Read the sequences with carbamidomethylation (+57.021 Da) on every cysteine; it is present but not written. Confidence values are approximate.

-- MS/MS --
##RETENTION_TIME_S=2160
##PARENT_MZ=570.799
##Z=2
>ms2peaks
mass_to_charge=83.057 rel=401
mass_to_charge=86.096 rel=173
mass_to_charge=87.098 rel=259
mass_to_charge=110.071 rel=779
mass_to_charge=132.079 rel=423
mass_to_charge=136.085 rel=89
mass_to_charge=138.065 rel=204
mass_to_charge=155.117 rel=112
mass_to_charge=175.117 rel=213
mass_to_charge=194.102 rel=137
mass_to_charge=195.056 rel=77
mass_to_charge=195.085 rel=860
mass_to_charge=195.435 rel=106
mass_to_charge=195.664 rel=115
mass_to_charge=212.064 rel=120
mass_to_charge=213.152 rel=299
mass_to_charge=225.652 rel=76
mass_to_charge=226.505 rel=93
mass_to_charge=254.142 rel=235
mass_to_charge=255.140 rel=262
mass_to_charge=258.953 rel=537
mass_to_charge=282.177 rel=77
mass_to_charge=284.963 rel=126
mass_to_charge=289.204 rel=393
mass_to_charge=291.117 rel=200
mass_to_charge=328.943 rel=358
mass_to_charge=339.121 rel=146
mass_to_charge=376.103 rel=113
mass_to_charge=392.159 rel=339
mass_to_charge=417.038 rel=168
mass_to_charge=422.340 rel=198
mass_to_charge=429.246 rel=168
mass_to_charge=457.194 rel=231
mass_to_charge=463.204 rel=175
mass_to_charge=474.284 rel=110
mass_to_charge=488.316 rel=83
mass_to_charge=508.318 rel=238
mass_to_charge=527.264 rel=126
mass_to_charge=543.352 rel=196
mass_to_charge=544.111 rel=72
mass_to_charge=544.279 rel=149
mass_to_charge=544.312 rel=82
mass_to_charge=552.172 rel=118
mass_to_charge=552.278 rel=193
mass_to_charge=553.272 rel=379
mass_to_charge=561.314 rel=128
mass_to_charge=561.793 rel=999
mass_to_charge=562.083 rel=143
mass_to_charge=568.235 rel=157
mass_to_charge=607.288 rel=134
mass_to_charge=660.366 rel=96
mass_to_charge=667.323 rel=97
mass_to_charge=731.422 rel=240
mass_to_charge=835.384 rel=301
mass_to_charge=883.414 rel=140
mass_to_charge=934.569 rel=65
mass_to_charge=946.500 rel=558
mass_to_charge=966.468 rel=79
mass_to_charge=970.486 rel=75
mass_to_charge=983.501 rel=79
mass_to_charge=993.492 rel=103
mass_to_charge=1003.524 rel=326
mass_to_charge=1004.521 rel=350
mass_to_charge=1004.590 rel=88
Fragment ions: 175.117 [y1], 474.284 [y3], 561.314 [y4], 660.366 [y5], 731.422 [y6], 946.500 [y8], 1003.524 [y9], 195.085 [b2], 667.323 [b7], 966.468 [b9], 544.279 [y4-NH3], 291.117 [b3-H2O], 392.159 [b4-H2O], 463.204 [b5-H2O], 835.384 [b8-H2O], 561.793 [precursor-H2O^2], 86.096 [L/I immonium], 110.071 [H immonium], 1004.521 [y9+i]
Assignment: HGNTAVSWIR (99%)
PTMs: none; Elemental formula: C50H77N17O14; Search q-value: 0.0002; Protein match: Peroxidase (L484_024421, W9SLL6)

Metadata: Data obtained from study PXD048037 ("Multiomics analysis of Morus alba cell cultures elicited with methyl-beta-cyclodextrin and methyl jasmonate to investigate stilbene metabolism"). organism=Morus alba. Recorded for this sample: material: suspension culture cells; extract: total protein, phenol extraction, tryptic digest; time: 24 h. Enzyme: trypsin. Precursors were fragmented using CID; instrument: 6550 iFunnel Q-TOF LC/MS.